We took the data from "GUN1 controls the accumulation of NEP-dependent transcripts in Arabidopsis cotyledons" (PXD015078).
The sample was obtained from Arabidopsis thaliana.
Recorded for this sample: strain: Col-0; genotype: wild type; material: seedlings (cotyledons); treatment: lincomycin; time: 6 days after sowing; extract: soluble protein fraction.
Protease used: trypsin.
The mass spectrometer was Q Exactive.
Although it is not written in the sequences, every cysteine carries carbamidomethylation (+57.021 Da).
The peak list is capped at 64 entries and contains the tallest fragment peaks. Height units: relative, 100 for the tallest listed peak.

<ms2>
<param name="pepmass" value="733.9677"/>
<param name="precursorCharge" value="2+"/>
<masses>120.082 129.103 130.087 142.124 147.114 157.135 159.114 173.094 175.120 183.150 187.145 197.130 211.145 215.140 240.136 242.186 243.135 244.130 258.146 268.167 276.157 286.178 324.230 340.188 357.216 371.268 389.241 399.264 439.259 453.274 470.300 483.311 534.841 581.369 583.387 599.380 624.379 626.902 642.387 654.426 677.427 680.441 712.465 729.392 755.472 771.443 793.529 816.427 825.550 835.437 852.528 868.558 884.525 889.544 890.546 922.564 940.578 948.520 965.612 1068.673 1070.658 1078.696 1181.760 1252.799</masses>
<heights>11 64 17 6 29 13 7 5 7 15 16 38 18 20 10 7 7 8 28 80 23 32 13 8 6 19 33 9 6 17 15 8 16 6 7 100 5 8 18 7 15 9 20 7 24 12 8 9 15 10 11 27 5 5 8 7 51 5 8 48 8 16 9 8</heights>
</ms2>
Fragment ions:
147.11,y1
276.16,y2
389.24,y3
599.38,y5
712.47,y6
825.55,y7
940.58,y8
1068.67,y9
534.84,y9^2
1181.76,y10
1252.80,y11
626.90,y11^2
677.43,y12^2
215.14,b2
286.18,b3
399.26,b4
642.39,b6
755.47,b7
868.56,b8
965.61,b9
483.31,b9^2
1078.70,b10
129.10,y1-18
130.09,y1-17
258.15,y2-18
581.37,y5-18
922.56,y8-18
197.13,b2-18
268.17,b3-18
624.38,b6-18
187.15,a2
371.27,a4
173.09,internal TA
183.15,internal IP-28
211.15,internal IP
242.19,internal IK
243.14,internal LE
244.13,internal KD
324.23,internal IIP
357.22,internal IKD
439.26,internal DIIP
453.27,internal PILE
470.30,internal IKDI
Best candidate: ITAIKDIIPILEK, probability 99%
PTMs: none; Chemical formula: C69H123N15O19; Monoisotopic mass: 1465.9120 Da; Stretches of unproven order: none